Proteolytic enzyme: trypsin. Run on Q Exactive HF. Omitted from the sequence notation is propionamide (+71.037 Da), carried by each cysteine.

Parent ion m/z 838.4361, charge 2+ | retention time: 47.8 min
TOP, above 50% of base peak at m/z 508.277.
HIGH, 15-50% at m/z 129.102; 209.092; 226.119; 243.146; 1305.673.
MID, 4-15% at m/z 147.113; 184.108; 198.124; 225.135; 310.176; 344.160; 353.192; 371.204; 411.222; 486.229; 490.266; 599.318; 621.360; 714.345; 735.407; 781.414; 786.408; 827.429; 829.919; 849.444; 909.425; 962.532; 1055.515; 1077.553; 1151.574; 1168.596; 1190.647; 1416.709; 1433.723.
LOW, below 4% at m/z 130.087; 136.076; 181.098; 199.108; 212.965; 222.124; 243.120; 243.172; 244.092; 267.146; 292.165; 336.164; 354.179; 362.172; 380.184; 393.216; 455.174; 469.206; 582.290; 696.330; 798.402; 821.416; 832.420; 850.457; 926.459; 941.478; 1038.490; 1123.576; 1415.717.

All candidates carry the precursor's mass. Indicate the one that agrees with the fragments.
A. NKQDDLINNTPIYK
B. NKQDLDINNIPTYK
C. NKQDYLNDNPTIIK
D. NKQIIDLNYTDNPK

Final answer: B, NKQDLDINNIPTYK.

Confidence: 99%
Fragment matches: 129.10 y1-H2O | 130.09 y1-NH3 | 136.08 imm Y | 147.11 y1 | 181.10 PT-H2O internal | 199.11 PT internal | 225.14 b2-H2O | 226.12 b2-NH3 | 243.15 b2 | 244.09 QD internal | 292.17 y2-H2O | 310.18 y2 | 344.16 PTY-H2O internal | 353.19 b3-H2O | 354.18 b3-NH3 | 362.17 PTY internal | 371.20 b3 | 393.22 y3-H2O | 411.22 y3 | 469.21 b4-NH3 | 486.23 b4 | 490.27 y4-H2O | 508.28 y4 | 582.29 b5-NH3 | 599.32 b5 | 621.36 y5 | 696.33 b6-H2O | 714.35 b6 | 735.41 y6 | 781.41 y13^2+ | 827.43 b7 | 829.92 p-NH3^2+ | 832.42 y7-NH3 | 849.44 y7 | 941.48 b8 | 962.53 y8 | 1038.49 b9-NH3 | 1055.52 b9 | 1077.55 y9 | 1151.57 b10-NH3 | 1168.60 b10 | 1190.65 y10 | 1305.67 y11 | 1415.72 y12-H2O | 1416.71 y12-NH3 | 1433.72 y12